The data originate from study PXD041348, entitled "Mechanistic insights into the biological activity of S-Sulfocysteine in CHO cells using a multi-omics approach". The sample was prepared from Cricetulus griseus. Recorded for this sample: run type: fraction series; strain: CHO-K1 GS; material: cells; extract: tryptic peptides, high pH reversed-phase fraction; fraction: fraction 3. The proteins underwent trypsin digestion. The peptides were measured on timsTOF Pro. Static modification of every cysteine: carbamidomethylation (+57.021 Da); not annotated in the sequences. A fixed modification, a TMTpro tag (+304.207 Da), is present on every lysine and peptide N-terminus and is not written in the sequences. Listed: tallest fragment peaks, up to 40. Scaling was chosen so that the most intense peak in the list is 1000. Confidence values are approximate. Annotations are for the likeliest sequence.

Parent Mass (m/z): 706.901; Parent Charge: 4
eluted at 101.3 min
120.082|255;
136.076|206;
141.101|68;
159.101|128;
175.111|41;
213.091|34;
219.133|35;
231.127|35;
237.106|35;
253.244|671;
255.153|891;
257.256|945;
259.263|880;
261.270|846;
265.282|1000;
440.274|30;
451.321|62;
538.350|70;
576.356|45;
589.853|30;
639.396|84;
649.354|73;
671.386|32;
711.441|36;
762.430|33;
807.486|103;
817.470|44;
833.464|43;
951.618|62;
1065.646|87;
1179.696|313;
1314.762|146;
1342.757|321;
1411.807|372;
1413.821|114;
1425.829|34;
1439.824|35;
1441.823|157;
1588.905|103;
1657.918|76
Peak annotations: 451.32 y1, 538.35 y2, 639.40 y3, 807.49 y5, 951.62 b3, 1065.65 b4, 1179.70 b5, 1342.76 b6, 1441.82 b7, 1588.91 b8, 1657.92 b9-H2O, 1314.76 a6, 1413.82 a7, 120.08 immonium F, 136.08 immonium Y
Call: KVDNNYVFSVNEPATSK
Assignment confidence: 99%
Not ruled out: none in contention
Mods: only the fixed ones; Formula: C108[13C]21H205N25[15N]6O38; Theoretical neutral mass: 2823.5588 Da; Matched intensity: 25%; Observed mass: 2823.575 Da; Order not fixed by the main ion series: K1-D3, S9-E12, P13-A14